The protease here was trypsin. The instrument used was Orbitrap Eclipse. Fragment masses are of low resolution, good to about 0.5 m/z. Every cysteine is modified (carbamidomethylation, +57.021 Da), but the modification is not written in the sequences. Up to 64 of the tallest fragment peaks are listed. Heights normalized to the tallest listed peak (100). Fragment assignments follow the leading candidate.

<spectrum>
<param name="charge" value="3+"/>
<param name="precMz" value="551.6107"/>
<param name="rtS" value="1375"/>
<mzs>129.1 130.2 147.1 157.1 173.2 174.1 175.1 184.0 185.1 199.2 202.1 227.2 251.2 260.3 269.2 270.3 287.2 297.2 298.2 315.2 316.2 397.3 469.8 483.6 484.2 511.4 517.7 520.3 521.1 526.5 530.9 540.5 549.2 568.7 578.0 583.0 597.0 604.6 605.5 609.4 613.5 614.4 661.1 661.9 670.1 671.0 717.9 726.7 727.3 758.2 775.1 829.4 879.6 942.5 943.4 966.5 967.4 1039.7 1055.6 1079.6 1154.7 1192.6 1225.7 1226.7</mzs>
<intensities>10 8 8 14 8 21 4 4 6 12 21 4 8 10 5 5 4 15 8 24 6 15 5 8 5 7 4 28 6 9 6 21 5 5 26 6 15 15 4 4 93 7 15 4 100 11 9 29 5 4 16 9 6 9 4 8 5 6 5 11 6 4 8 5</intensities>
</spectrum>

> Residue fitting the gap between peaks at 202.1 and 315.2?
The step is 113.1; leucine or isoleucine (L/I) has residue mass 113.1 and matches it.

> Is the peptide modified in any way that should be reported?
No, none to report.

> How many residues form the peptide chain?
Length: 15 residues.

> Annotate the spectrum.
147.1: y1, 260.3: y2, 397.3: y3, 199.2: y3 2+, 609.4: y5, 879.6: y8, 1039.7: y9, 520.3: y9 2+, 1154.7: y10, 578.0: y10 2+, 1225.7: y11, 613.5: y11 2+, 670.1: y12 2+, 726.7: y13 2+, 202.1: b2, 315.2: b3, 129.1: y1-H2O, 604.6: y11-H2O 2+, 661.1: y12-H2O 2+, 184.0: b2-H2O, 185.1: b2-NH3, 297.2: b3-H2O, 174.1: a2, 287.2: a3, 1226.7: y11 isotope

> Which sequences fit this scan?
NSLIADCGGRPDHLK
Match confidence: secure, 99%
Runners-up: none close

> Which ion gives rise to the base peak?
Ion: y12 2+. m/z: 670.1. Corresponds to the last 12 residues (IADCGGRPDHLK), charge 2+.